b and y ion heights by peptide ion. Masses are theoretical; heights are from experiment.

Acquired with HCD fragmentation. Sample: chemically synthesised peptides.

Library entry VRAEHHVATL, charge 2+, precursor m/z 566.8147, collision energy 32
    233.150, 84 "y2"
    365.691, 999 "b6++"
    415.225, 413 "b7++"
    450.744, 396 "b8++"
    456.257, 81 "b4"
    501.267, 84 "b9++"
    540.314, 42 "y5"
    593.315, 530 "b5"
    730.374, 238 "b6"
    829.443, 72 "b7"
    900.480, 20 "b8"

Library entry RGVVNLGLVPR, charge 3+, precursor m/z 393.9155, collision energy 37
    136.589, 10 "y2++"
    175.119, 385 "y1"
    186.124, 6 "y3++"
    206.637, 9 "b4++"
    214.130, 22 "b2"
    263.658, 9 "b5++"
    271.176, 4 "y5++"
    272.172, 578 "y2"
    313.198, 466 "b3"
    371.240, 337 "y3"
    412.267, 392 "b4"
    484.324, 281 "y4"
    526.310, 999 "b5"
    541.346, 730 "y5"
    639.394, 16 "b6"
    654.430, 63 "y6"
    696.415, 113 "b7"
    768.473, 12 "y7"
    809.499, 9 "b8"

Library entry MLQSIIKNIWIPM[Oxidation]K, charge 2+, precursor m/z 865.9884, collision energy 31
    147.113, 51 "y1"
    245.132, 53 "b2"
    294.148, 63 "y2"
    373.190, 127 "b3"
    391.201, 999 "y3"
    460.222, 79 "b4"
    504.285, 50 "y4"
    573.307, 54 "b5"
    614.350, 12 "b10++"
    679.897, 14 "y11++"
    686.391, 38 "b6"
    690.364, 19 "y5"
    743.926, 68 "y12++"
    803.448, 16 "y6"
    917.491, 15 "y7"
    928.528, 60 "b8"
    1041.613, 99 "b9"
    1045.586, 43 "y8"
    1158.670, 60 "y9"
    1227.692, 57 "b10"
    1271.754, 17 "y10"
    1340.776, 185 "b11"
    1358.786, 43 "y11"

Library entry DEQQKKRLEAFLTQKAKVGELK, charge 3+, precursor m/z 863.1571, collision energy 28
    147.113, 393 "y1"
    245.077, 192 "b2"
    260.197, 580 "y2"
    446.261, 197 "y4"
    545.329, 200 "y5"
    551.335, 245 "y10++"
    578.309, 359 "b9++"
    613.828, 201 "b10++"
    673.424, 149 "y6"
    687.362, 412 "b11++"
    743.904, 999 "b12++"
    744.461, 624 "y7"
    794.428, 619 "b13++"
    858.457, 368 "b14++"
    872.556, 415 "y8"
    913.485, 351 "b7"
    922.505, 366 "b15++"
    958.023, 352 "b16++"
    980.091, 197 "y17++"
    1100.116, 257 "b19++"
    1101.663, 371 "y10"
    1164.637, 528 "b20++"
    1221.179, 304 "b21++"